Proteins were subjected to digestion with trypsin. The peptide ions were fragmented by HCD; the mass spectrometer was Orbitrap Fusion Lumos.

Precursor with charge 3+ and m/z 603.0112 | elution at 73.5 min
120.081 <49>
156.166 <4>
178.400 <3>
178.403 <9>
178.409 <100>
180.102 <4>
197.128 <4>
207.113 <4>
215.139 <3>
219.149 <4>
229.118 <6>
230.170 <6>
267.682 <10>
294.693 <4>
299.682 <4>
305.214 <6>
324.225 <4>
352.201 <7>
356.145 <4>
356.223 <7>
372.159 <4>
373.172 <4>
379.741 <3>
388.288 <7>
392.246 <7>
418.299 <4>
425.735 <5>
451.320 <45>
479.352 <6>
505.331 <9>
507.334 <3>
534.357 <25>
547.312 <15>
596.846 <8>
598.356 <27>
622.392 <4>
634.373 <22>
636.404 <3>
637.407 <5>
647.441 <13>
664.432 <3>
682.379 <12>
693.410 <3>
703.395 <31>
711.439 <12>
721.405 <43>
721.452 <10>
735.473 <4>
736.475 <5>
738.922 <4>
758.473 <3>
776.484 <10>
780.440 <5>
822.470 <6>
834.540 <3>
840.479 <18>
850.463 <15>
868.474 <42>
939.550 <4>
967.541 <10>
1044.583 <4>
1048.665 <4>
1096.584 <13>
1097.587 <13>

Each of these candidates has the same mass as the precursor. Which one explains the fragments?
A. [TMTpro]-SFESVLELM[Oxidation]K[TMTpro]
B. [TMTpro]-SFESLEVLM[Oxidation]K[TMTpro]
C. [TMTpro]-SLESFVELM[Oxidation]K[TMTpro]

C
For the b and y ions, the match counts are 9 for A, 9 for B and 14 for C.

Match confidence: confident
Marked peaks:
ion	m/z
immonium F	120.08
int. VE	229.12
y(2)-CH4SO 2+	267.68
y(2) 2+	299.68
intact tag	305.21
y(3)-CH4SO 2+	324.23
y(3) 2+	356.22
b(1)	392.25
y(1)	451.32
b(2)	505.33
y(2)-CH4SO	534.36
y(2)	598.36
b(3)	634.37
y(3)-CH4SO	647.44
a(4)	693.41
b(4)-H2O	703.40
y(3)	711.44
b(4)	721.41
y(4)-CH4SO	776.48
y(4)-H2O	822.47
y(4)	840.48
b(5)-H2O	850.46
b(5)	868.47
y(5)	939.55
b(6)	967.54
b(7)	1096.58
b(7) M+1	1097.59